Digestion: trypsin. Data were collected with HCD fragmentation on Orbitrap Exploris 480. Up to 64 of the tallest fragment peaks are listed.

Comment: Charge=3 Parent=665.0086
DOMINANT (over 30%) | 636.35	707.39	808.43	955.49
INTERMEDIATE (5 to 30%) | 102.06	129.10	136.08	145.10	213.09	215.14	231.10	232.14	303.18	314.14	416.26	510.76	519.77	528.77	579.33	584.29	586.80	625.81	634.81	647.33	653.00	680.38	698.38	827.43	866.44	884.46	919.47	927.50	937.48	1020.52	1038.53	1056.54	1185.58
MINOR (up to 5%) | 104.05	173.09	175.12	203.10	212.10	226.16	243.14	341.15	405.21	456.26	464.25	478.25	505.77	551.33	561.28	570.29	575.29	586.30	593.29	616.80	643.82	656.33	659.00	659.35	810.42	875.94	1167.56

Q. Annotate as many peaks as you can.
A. 175.12 y1 | 232.14 y2 | 303.18 y3 | 416.26 y4 | 579.33 y5 | 636.35 y6 | 707.39 y7 | 808.43 y8 | 937.48 y9 | 1038.53 y10 | 519.77 y10²⁺ | 875.94 y17²⁺ | 243.14 b2 | 456.26 b4 | 698.38 b6 | 827.43 b7 | 884.46 b8 | 955.49 b9 | 478.25 b9²⁺ | 1056.54 b10 | 528.77 b10²⁺ | 1185.58 b11 | 593.29 b11²⁺ | 643.82 b12²⁺ | 919.47 y9-H2O | 1020.52 y10-H2O | 510.76 y10-H2O²⁺ | 575.29 y12-NH3²⁺ | 551.33 b5-H2O | 680.38 b6-H2O | 405.21 b7-H2O²⁺ | 866.44 b8-H2O | 1167.56 b11-H2O | 584.29 b11-H2O²⁺ | 634.81 b12-H2O²⁺ | 102.06 a1 | 215.14 a2 | 927.50 a9 | 659.00 precursor-H2O³⁺ | 145.10 internal AT-CO | 173.09 internal AT | 203.10 internal TE-CO | 213.09 internal TE-H2O | 231.10 internal TE | 136.08 Imm-Y

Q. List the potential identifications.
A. ELGRIEEGATETAGYLAGR
ID confidence: 0.99